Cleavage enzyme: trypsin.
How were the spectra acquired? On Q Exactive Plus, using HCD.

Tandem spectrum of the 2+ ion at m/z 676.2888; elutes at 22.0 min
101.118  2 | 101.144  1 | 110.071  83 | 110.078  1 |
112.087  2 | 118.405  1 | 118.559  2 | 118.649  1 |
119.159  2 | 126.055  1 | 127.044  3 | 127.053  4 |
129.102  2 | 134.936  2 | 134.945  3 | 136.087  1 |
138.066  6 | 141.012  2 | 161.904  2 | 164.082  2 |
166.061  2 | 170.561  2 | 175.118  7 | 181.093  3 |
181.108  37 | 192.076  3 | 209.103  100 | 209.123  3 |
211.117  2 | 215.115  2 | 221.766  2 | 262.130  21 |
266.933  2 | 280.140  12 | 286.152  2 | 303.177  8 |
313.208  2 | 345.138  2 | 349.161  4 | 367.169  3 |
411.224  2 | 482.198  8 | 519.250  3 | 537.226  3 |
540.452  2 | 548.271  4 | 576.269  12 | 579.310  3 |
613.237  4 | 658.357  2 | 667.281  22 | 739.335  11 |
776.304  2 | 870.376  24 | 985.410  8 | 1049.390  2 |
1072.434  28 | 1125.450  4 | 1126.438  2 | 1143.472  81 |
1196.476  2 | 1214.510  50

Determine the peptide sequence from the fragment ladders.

The precursor sits at m/z 676.2888 with charge 2+, so the neutral mass is 1350.563 Da.

y ladder (C-terminus first), start = water + proton (19.018):
y1 175.118: +156.100 = R
y(n) 303.177: +128.059 = tentatively Q, or A + G, order unknown
y(n) 519.250: +216.073 = tentatively D + T, or E + S, order unknown
y(n) 576.269: +57.019 = G
y(n) 739.335: +163.066 = Y
y(n) 870.376: +131.041 = M
y(n) 985.410: +115.034 = D
y(n) 1072.434: +87.024 = S
y(n) 1143.472: +71.038 = A
y(n) 1214.510: +71.038 = A
Step from the last y ion to MH+: 137.06 = H

We read the b series from the N-terminus, starting from a proton (1.007):
b2 209.103: +208.096 = tentatively A + H, order unknown
b3 280.140: +71.037 = A
b4 367.169: +87.029 = S
b5 482.198: +115.029 = D
b6 613.237: +131.039 = M
b7 776.304: +163.067 = Y
b(n) 1049.390: +273.086 = a gap, left open
Last b ion to MH+ minus water: 284.17 = tentatively Q + R, order unknown

These singly charged ions give only part of the sequence: HAASDMYG<216.073><128.059>R.

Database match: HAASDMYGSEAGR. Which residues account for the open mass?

Gap 216.073 -> SE (216.075)
Gap 128.059 -> AG (128.059)
The peptide's calculated mass is 1350.562 Da.

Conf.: 99%
Peaks accounted for:
y1 175.118
y3 303.177
y5 519.250
y6 576.269
y7 739.335
y8 870.376
y9 985.410
y10 1072.434
y11 1143.472
y12 1214.510
b2 209.103
b3 280.140
b4 367.169
b5 482.198
b6 613.237
b7 776.304
b10 1049.390
y2-NH3 215.115
y3-NH3 286.152
y11-H2O 1125.450
y11-NH3 1126.438
b3-H2O 262.130
b4-H2O 349.161
a2 181.108
p-H2O 2+ 667.281
internal-AASD 345.138
immonium H 110.071
immonium R-NH3 112.087